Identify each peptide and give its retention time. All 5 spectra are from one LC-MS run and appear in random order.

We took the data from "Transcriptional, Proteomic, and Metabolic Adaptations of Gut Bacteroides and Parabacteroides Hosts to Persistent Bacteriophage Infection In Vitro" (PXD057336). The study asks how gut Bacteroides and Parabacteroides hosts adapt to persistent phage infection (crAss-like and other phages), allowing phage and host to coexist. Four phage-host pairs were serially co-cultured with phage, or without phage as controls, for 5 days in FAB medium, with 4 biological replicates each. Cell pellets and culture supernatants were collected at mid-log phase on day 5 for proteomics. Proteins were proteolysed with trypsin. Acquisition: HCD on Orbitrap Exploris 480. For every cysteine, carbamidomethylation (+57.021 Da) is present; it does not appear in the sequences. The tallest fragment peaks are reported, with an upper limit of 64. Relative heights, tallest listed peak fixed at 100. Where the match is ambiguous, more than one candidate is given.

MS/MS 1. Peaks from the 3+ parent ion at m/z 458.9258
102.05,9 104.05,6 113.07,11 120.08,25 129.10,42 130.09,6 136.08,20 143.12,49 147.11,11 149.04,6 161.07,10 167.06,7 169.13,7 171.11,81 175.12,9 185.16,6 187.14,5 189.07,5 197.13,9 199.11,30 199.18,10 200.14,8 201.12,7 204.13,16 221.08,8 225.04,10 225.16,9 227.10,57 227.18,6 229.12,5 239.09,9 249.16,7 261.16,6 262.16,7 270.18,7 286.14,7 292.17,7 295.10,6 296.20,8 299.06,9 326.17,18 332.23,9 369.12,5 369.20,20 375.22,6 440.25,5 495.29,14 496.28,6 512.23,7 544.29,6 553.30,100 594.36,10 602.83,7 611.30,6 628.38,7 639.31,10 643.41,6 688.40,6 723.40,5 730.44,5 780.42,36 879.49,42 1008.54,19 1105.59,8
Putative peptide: VAVPEVGEVYKGK 99%
Fragment matches:
  147.11 y1
  204.13 y2
  332.23 y3
  495.29 y4
  594.36 y5
  723.40 y6
  780.42 y7
  879.49 y8
  440.25 y8++
  1008.54 y9
  1105.59 y10
  553.30 y10++
  369.20 y10+++
  602.83 y11++
  171.11 b2
  270.18 b3
  129.10 y1-H2O
  130.09 y1-NH3
  544.29 y10-H2O++
  143.12 a2
  169.13 internal VP-CO
  197.13 internal VP
  199.11 internal PE-CO
  201.12 internal EV-CO
  227.10 internal PE
  229.12 internal EV
  286.14 internal EVG
  292.17 internal YK
  326.17 internal VPE
  512.23 internal PEVGE
  611.30 internal PEVGEV
  102.05 imm. E
  136.08 imm. Y
Retention time: 65.3 min

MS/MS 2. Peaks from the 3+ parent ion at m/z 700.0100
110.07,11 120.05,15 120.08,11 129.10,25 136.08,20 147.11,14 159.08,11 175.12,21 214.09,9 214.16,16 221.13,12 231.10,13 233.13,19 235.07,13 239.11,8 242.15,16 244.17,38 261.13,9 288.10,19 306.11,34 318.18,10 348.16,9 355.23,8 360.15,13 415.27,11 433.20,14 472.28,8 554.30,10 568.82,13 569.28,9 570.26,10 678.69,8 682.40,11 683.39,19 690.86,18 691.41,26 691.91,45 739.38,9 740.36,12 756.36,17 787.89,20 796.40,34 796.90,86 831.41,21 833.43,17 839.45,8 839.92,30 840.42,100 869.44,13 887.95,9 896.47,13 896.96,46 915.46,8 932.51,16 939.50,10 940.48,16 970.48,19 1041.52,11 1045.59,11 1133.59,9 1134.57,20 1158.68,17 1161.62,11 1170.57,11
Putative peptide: ASM[+15.9949]ISPDFVGHTVAVHN[+0.9840]GNK 95%
Fragment matches:
  147.11 y1
  318.18 y3
  433.20 y4
  570.26 y5
  740.36 y7
  839.45 y8
  940.48 y9
  1134.57 y11
  690.86 y13++
  796.90 y15++
  840.42 y16++
  896.96 y17++
  970.48 y18++
  159.08 b2
  306.11 b3
  129.10 y1-H2O
  787.89 y15-H2O++
  831.41 y16-H2O++
  887.95 y17-H2O++
  288.10 b3-H2O
  233.13 internal M[+15.9949]I-CO
  235.07 internal SM[+15.9949]
  239.11 internal HT
  261.13 internal M[+15.9949]I
  348.16 internal SM[+15.9949]I
  110.07 imm. H
  120.08 imm. F
Retention time: 58.4 min

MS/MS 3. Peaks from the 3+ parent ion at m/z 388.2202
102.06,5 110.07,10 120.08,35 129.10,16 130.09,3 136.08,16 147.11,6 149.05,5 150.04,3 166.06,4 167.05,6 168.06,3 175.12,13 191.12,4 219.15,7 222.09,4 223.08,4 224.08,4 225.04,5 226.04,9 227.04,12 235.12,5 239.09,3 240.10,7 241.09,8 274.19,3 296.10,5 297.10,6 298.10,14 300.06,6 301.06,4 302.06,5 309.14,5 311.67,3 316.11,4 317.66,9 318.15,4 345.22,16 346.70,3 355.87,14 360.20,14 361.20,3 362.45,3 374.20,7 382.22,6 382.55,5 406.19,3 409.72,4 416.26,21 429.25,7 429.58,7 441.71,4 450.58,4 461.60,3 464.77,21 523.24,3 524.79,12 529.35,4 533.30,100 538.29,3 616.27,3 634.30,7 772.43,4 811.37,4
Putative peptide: PHRENLAAVR 99%
Fragment matches:
  175.12 y1
  274.19 y2
  345.22 y3
  416.26 y4
  529.35 y5
  772.43 y7
  464.77 y8++
  533.30 y9++
  355.87 y9+++
  235.12 b2
  634.30 b5
  317.66 b5++
  374.20 b6++
  409.72 b7++
  524.79 y9-NH3++
  309.14 b5-NH3++
  382.22 precursor-H2O+++
  382.55 precursor-NH3+++
  102.06 imm. E
  110.07 imm. H
Retention time: 35.9 min

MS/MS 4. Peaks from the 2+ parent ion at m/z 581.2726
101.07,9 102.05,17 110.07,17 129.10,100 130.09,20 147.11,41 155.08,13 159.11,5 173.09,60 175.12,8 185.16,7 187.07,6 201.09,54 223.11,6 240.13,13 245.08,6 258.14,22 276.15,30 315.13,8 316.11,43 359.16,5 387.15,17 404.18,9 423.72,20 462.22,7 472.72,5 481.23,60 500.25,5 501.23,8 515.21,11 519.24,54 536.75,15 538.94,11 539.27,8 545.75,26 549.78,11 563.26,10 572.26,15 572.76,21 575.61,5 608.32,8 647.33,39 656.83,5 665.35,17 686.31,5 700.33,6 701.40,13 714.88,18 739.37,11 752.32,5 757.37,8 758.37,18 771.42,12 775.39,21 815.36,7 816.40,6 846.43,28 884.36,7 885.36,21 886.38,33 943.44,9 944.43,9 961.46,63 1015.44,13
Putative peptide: AEDAQKGGEEK 99%
Fragment matches:
  147.11 y1
  276.15 y2
  462.22 y4
  519.24 y5
  647.33 y6
  775.39 y7
  846.43 y8
  423.72 y8++
  961.46 y9
  481.23 y9++
  545.75 y10++
  201.09 b2
  316.11 b3
  387.15 b4
  515.21 b5
  700.33 b7
  886.38 b9
  1015.44 b10
  129.10 y1-H2O
  130.09 y1-NH3
  258.14 y2-H2O
  501.23 y5-H2O
  758.37 y7-NH3
  943.44 y9-H2O
  944.43 y9-NH3
  472.72 y9-NH3++
  536.75 y10-H2O++
  173.09 a2
  359.16 a4
  572.26 precursor-H2O++
  572.76 precursor-NH3++
  187.07 internal DA
  245.08 internal ED
  315.13 internal DAQ
  101.07 imm. Q
  102.05 imm. E
Retention time: 35.5 min

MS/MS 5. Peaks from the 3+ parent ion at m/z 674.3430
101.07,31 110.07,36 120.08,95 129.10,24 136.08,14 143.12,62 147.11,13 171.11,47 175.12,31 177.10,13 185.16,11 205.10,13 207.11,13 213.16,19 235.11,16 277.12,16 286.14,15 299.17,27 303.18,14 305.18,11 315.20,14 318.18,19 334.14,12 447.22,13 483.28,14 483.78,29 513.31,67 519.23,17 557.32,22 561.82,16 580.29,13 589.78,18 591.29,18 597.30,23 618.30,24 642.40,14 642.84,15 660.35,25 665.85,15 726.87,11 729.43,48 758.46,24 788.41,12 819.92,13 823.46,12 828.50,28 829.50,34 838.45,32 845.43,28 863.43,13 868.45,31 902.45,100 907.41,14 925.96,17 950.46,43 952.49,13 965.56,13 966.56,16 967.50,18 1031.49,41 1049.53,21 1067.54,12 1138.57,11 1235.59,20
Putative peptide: AVDPSVADKAN[+0.9840]ELISTYAR 98%
Fragment matches:
  175.12 y1
  597.30 y5
  823.46 y7
  1067.54 y9
  1138.57 y10
  726.87 y13++
  819.92 y15++
  868.45 y16++
  925.96 y17++
  171.11 b2
  286.14 b3
  1049.53 y9-H2O
  143.12 a2
  136.08 imm. Y
Retention time: 65.7 min